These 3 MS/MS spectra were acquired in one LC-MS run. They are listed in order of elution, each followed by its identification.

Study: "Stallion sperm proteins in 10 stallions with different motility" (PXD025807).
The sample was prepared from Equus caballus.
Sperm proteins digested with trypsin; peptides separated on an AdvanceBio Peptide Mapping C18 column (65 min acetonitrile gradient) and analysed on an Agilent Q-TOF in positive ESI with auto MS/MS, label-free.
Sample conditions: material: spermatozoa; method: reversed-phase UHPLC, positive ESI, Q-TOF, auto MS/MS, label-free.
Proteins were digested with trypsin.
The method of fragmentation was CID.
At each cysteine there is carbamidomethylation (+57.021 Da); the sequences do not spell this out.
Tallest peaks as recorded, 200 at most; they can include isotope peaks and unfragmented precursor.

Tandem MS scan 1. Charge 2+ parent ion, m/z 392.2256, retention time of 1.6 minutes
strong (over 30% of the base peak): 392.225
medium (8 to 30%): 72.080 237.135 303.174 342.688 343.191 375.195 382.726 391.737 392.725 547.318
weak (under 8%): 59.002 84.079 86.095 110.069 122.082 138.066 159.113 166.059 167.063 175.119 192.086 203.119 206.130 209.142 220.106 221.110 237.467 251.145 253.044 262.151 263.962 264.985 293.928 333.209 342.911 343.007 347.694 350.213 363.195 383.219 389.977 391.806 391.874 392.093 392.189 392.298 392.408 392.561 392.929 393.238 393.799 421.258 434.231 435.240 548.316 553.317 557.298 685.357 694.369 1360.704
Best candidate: VHIATSR (secure, 99%)
Molecular formula: C33H58N12O10
Precursor mass error: -4.1 ppm
Bonds covered: 6 of 6
Protein match: L-amino-acid oxidase (IL4I1, A0A5F5PJ15)
Residues: 321-327
Precursor neutral mass: 782.437 Da
Annotated peaks: 175.119 (y1), 262.151 (y2), 363.195 (y3), 434.231 (y4), 547.318 (y5), 342.688 (y6^2), 237.135 (b2), 350.213 (b3), 421.258 (b4), 209.142 (a2), 383.219 (precursor-18^2), 392.225 (precursor^2), 72.080 (immonium V), 86.095 (immonium L/I), 110.069 (immonium H), 343.191 (y6^2 13C), 548.316 (y5 13C)

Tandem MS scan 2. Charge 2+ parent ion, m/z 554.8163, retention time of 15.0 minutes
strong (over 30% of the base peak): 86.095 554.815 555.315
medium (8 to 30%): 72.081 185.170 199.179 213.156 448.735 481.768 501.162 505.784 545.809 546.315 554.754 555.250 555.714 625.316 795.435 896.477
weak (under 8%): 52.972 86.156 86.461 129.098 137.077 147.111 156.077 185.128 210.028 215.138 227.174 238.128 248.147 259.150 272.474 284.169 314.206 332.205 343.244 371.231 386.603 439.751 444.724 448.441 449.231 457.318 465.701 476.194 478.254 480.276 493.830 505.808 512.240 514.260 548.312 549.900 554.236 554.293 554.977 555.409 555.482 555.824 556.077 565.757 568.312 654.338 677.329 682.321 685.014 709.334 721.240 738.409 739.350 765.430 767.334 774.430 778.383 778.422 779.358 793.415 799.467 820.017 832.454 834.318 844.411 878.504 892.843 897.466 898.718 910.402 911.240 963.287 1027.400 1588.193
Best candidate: VLTGIFGHHK (secure, 99%)
Molecular formula: C52H81N15O12
Precursor mass error: -0.8 ppm
Bonds covered: 7 of 9
Precursor neutral mass: 1107.618 Da
Annotated peaks: 147.111 (y1), 284.169 (y2), 478.254 (y4), 625.316 (y5), 738.409 (y6), 795.435 (y7), 896.477 (y8), 448.735 (y8^2), 213.156 (b2), 314.206 (b3), 371.231 (b4), 481.768 (b9^2), 545.809 (precursor-18^2), 554.815 (precursor^2), 215.138 (int. LT), 72.081 (immonium V), 86.095 (immonium L/I), 546.315 (precursor-18^2 13C), 555.315 (precursor^2 13C)

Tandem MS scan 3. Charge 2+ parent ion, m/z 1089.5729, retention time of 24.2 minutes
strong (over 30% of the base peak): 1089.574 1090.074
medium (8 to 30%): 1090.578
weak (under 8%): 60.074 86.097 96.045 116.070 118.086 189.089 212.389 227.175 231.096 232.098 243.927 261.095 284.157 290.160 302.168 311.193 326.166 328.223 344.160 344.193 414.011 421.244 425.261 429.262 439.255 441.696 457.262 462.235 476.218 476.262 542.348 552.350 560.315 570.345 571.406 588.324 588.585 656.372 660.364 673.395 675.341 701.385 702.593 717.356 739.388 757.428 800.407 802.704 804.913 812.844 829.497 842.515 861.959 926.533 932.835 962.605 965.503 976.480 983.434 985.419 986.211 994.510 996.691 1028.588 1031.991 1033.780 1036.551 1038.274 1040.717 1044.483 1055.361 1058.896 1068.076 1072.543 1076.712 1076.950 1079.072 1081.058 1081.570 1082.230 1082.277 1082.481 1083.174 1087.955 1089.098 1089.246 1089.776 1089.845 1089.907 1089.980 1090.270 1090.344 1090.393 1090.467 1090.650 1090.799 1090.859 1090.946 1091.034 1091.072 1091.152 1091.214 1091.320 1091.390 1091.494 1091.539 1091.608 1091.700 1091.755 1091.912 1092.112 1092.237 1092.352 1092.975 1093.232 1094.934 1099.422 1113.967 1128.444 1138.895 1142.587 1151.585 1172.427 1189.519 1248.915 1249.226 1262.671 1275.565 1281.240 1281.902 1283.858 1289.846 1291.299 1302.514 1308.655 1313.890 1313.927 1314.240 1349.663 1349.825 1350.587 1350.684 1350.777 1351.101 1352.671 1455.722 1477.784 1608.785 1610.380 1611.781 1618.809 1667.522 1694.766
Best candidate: LLTELMKPTDAYELSIANR (secure, 99%)
Molecular formula: C96H160N24O31S
Precursor mass error: -4.1 ppm
Bonds covered: 12 of 18
Protein match: Serpin domain-containing protein (LOC100051301, A0A5F5PZN6)
Residues: 88-106
Precursor neutral mass: 2177.131 Da
Annotated peaks: 560.315 (y5), 673.395 (y6), 965.503 (y8), 1036.551 (y9), 1151.585 (y10), 1349.663 (y12), 675.341 (y12^2), 1477.784 (y13), 739.388 (y13^2), 1608.785 (y14), 804.913 (y14^2), 976.480 (y17^2), 227.175 (b2), 328.223 (b3), 457.262 (b4), 570.345 (b5), 701.385 (b6), 829.497 (b7), 926.533 (b8), 1142.587 (b10), 1618.809 (b14), 656.372 (y6-17), 439.255 (b4-18), 1081.058 (precursor-17^2), 1089.574 (precursor^2), 86.097 (immonium L/I)